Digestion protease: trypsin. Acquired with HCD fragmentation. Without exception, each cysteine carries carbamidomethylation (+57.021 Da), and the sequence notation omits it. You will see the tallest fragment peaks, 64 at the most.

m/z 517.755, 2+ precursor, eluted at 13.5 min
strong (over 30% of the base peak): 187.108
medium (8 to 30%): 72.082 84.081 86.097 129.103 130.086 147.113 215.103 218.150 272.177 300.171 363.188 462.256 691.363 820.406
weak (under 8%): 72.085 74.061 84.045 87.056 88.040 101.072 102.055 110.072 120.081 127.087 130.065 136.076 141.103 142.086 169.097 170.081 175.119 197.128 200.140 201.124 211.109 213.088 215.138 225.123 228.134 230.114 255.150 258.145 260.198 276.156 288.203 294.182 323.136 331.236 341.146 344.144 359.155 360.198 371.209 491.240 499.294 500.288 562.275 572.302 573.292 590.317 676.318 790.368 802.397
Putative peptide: DVETQVSEK
Probability: 99%
Not ruled out: nothing close
Mods: none
Formula: C42H71N11O19
Share of listed intensity explained: 66%
Cleavages seen: 7 of 8
Stretches of unproven order: D1-V2
Labelled peaks: 72.08 -> imm V; 74.06 -> imm T; 84.05 -> imm E-H2O; 84.08 -> imm K-NH3; 88.04 -> a1; 101.07 -> imm Q; 102.06 -> imm E; 129.10 -> y1-H2O; 130.09 -> y1-NH3; 147.11 -> y1; 187.11 -> a2; 200.14 -> int QV-CO; 215.10 -> b2; 228.13 -> int QV; 230.11 -> int TQ; 258.15 -> y2-H2O; 276.16 -> y2; 341.15 -> int ETQ-H2O; 344.14 -> b3; 359.16 -> int ETQ; 363.19 -> y3; 462.26 -> y4; 572.30 -> y5-H2O; 573.29 -> y5-NH3; 590.32 -> y5; 691.36 -> y6; 802.40 -> y7-H2O; 820.41 -> y7